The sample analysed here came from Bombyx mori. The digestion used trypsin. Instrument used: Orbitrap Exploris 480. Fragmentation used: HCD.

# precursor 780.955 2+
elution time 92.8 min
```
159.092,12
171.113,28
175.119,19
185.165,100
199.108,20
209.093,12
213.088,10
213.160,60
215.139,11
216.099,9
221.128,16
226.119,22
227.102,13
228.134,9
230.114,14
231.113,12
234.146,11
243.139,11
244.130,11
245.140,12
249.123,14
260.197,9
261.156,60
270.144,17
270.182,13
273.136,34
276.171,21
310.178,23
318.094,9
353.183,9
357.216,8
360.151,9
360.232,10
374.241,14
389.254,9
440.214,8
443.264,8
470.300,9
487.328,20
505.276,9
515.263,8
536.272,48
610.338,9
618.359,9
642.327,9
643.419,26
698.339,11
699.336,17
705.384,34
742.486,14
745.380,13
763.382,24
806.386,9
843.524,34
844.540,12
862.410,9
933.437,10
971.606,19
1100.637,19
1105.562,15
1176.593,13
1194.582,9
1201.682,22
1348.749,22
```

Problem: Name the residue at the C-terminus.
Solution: Lysine (K).

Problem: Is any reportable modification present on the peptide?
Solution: Yes. Modification list: formylation on K9.

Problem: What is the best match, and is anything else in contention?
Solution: VIFTEQTVK[+27.9949]LINK
Chance of being right: 90%

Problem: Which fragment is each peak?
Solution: 185.165 = a_2, 213.160 = b_2, 244.130 = y_2-NH3, 261.156 = y_2, 357.216 = y_3-NH3, 360.232 = b_3, 374.241 = y_3, 443.264 = b_4-H2O, 470.300 = y_4-NH3, 487.328 = y_4, 643.419 = y_5, 742.486 = y_6, 843.524 = y_7, 971.606 = y_8, 1100.637 = y_9, 1201.682 = y_10, 1348.749 = y_11

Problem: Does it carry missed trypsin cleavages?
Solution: Missed cleavages: none.

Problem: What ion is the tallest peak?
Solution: Ion: a_2. m/z: 185.165. Corresponds to the first 2 residues (VI), charge 1+, minus CO.